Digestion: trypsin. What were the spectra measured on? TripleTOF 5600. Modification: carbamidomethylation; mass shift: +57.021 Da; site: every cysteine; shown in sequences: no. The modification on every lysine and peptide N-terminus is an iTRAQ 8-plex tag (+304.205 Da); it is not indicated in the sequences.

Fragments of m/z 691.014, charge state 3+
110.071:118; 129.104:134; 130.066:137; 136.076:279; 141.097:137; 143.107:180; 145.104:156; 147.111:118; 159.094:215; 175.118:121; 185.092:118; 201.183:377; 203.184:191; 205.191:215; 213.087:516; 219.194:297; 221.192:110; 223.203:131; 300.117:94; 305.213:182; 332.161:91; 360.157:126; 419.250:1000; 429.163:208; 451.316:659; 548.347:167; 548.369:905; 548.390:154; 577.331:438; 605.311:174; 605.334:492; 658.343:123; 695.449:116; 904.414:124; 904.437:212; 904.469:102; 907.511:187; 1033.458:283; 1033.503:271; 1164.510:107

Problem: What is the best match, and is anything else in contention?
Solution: NWPSDEMPDFPK (prob. 99%)

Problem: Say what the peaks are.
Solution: 159.094 imm W; 185.092 PS internal; 213.087 PD internal; 300.117 PSD internal; 305.213 whole tag; 419.250 b1; 429.163 PSDE internal; 451.316 y1; 548.369 y2; 577.331 a2; 605.334 b2; 695.449 y3; 904.437 b5; 907.511 y5; 1033.503 b6; 1164.510 b7

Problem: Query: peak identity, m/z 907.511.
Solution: The m/z 907.511 peak is y5, meaning the last 5 residues (PDFPK), charge 1+.